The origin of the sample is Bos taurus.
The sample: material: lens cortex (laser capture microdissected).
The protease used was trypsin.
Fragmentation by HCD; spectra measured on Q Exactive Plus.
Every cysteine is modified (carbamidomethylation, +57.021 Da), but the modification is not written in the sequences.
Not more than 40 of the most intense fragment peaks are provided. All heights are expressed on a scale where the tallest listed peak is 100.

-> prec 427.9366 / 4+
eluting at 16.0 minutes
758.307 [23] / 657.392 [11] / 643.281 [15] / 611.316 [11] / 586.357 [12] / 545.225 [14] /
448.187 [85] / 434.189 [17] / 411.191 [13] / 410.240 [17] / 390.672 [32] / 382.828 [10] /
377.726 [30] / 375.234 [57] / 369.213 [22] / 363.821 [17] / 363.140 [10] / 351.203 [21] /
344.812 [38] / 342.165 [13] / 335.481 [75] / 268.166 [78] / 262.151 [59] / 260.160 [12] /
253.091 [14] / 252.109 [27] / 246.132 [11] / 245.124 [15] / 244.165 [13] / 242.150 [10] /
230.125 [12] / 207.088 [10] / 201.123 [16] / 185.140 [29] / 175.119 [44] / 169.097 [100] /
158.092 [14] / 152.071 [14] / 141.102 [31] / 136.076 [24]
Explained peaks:
448.19 → b7^2+
262.15 → y2
375.23 → y3
175.12 → y1
344.81 → b8^3+
390.67 → b6^2+
252.11 → b2
136.08 → imm(Y)
363.82 → b9^3+
201.12 → internal IS
245.12 → y2-NH3
253.09 → internal DH
158.09 → y1-NH3
545.23 → b9^2+
363.14 → b3-H2O
First choice: HNERQDDHGY(ph)ISR isolated at M+2, 90%
Theoretical neutral mass: 1705.6958 Da; Cleavages seen: 8 of 12